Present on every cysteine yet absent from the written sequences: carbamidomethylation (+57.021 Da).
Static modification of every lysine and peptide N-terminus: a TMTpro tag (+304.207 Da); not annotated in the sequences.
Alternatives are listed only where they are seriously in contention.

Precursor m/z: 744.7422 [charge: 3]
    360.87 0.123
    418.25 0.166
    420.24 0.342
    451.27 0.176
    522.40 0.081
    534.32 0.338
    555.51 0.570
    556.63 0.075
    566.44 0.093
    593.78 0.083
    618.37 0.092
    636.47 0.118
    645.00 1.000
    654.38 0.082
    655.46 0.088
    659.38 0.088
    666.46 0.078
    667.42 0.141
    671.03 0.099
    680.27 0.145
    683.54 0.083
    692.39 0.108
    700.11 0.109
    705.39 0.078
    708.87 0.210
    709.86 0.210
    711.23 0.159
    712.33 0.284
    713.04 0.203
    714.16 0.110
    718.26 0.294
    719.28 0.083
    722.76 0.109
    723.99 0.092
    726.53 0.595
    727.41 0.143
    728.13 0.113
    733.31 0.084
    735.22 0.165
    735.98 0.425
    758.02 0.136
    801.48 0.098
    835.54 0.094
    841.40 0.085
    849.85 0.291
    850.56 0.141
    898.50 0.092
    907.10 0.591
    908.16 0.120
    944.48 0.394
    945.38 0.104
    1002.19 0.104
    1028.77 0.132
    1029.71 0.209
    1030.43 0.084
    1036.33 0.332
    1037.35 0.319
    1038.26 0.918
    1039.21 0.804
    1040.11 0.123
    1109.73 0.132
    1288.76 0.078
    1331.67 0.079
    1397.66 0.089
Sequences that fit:
- DNPSPEPQLDDIKR 99%
Calculated monoisotopic mass: 2231.2043 Da
Share of listed intensity explained: 35%
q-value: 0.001
Species: Homo sapiens
Precursor neutral mass: 2231.205 Da
Order taken from the database: P7-D10, I12-K13
Interpreted peaks: {"360.87": "y3^2", "835.54": "y4", "418.25": "y4^2", "1288.76": "y8", "645.00": "y8^2", "709.86": "y9^2", "758.02": "y10^2", "801.48": "y11^2", "849.85": "y12^2", "907.10": "y13^2", "420.24": "b1", "534.32": "b2", "718.26": "b4", "944.48": "b6", "1397.66": "b10", "1029.71": "b13^2", "719.28": "b4+i", "945.38": "b6+i"}

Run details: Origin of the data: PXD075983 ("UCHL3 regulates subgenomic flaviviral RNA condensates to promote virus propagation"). The sample under study is from Homo sapiens. Recorded for this sample: strain: HEK293; material: streptavidin pulldown of cell lysate; extract: biotinylated proteins (BASU proximity labelling, streptavidin enrichment); mixed conditions: ZIKV sfRNA-BoxB or control RNA motif, Zika virus or mock infection. Protease: trypsin. Mass spectrometer: Q Exactive HF. Fragmentation method: CID. Expect fragment mass errors of up to 0.5 m/z.